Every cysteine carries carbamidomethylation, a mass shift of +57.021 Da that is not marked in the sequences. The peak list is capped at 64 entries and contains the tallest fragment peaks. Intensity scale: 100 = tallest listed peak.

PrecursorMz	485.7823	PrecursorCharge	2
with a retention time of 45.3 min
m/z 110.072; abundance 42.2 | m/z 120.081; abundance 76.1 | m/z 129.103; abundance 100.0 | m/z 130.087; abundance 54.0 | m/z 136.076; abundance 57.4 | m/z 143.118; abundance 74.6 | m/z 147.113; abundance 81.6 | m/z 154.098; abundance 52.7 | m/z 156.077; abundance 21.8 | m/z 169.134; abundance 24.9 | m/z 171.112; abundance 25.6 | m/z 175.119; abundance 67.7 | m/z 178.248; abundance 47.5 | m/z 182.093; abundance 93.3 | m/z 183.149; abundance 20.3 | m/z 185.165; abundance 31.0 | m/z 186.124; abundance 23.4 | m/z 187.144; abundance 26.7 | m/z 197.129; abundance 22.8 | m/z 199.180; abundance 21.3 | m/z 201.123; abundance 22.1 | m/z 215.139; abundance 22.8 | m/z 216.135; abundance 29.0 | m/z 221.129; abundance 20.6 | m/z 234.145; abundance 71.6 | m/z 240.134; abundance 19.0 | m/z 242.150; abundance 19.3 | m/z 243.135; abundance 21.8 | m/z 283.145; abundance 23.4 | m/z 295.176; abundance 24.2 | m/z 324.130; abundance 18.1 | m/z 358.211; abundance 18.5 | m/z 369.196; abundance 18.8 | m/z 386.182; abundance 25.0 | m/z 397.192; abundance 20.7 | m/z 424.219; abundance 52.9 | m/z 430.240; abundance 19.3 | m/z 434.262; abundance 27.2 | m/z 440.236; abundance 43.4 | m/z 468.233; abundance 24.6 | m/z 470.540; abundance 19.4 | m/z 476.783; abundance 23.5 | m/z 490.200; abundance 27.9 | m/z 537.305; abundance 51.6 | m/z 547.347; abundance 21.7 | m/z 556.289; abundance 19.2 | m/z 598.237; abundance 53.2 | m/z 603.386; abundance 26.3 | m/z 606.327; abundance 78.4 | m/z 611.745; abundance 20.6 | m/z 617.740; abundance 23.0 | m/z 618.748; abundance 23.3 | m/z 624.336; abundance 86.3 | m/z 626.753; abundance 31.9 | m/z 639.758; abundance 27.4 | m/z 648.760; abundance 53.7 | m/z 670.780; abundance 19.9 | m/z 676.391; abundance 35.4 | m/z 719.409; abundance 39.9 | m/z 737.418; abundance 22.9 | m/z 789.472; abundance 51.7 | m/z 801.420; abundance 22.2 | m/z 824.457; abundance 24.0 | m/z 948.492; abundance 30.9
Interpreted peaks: none
Top hit: no reliable match
Observed mass: 969.550 Da

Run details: Sampled organism(s): Moorella thermoacetica ATCC 39073. Digestion was done with trypsin. Data were collected with HCD fragmentation on Orbitrap Fusion Lumos.